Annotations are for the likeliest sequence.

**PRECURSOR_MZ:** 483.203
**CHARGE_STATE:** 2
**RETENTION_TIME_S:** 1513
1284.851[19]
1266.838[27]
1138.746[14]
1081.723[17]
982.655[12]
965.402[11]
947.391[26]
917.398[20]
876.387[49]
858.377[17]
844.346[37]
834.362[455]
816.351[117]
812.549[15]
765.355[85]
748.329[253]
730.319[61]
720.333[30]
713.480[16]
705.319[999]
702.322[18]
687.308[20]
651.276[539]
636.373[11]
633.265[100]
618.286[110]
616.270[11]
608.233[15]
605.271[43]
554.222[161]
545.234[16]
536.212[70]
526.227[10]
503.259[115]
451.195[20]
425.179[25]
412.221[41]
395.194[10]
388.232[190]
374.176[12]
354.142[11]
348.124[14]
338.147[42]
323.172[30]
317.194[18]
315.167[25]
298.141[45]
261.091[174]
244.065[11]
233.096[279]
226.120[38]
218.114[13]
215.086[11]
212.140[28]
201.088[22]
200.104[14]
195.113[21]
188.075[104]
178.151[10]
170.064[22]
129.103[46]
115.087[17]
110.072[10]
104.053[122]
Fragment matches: y3 +RAA 317.194, y4 +A 388.232, y5 +D 503.259, y6 +D 618.286, y7 +S 705.319, y8 +E 834.362, b2 +ME 261.091, b3 +S 348.124, y7-H2O 687.308, y8-H2O 816.351, a2 233.096, p 965.402, immonium M 104.053
Rank 1: MESDDARAA
Match confidence: very strong
Modifications: none
Chemical formula: C36H60N12O17S
Monoisotopic mass: 964.3920 Da
Intensity explained: 53%
Backbone bonds with an ion: 6 of 8
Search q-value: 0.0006
From protein: Protein phosphatase 1 regulatory subunit 14B (PPP1R14B, Q96C90)
Location: 103-111
Organism: Homo sapiens
Precursor neutral mass: 964.391 Da
Residues whose order the peaks leave open: R7-A9
Likely also present: AEHSEPPQA [z=2] - b2 201.088, y2 218.114, y3 315.167, b3 338.147, y4 412.221, b4 425.179, b5 554.222, b6 651.276, b7 748.329, y7 765.355, b8 876.387

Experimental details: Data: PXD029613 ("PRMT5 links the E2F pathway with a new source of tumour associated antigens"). This one is from Homo sapiens. Conditions of this sample: strain: HCT116; material: colon cancer cells. No protease was added before measurement. Instrument: Orbitrap Fusion Lumos.